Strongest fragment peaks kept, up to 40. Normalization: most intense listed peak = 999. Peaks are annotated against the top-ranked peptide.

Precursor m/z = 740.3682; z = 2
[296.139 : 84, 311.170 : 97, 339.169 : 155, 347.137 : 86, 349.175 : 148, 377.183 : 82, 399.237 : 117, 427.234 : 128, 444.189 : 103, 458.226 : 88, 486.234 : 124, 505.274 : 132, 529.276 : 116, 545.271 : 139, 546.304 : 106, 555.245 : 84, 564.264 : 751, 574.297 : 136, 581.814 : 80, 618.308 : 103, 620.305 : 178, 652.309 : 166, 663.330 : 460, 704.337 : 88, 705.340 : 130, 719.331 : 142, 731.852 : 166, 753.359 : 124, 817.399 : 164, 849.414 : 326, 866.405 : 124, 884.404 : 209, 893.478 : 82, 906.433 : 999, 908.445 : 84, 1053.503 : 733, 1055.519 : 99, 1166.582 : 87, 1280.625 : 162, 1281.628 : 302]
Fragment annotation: y3 349.18, y5 564.26, y6 663.33, y7 849.41, y8 906.43, y9 1053.50, y10 1166.58, y12 1280.63, b5 427.23, b6 574.30, b8 817.40, b4-18 296.14, a5 399.24, a6 546.30, prec-17^2+ 731.85
Best candidate: AQGGIFGWVSQSDK
Estimated confidence: 99%
Mods: none; Monoisotopic mass: 1478.7154 Da; Precursor mass error: +4.4 ppm; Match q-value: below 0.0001; Observed mass: 1478.722 Da

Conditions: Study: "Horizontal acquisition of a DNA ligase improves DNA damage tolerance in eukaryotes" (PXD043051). Organism: Adineta vaga. Protease used: trypsin. The instrument was timsTOF Pro.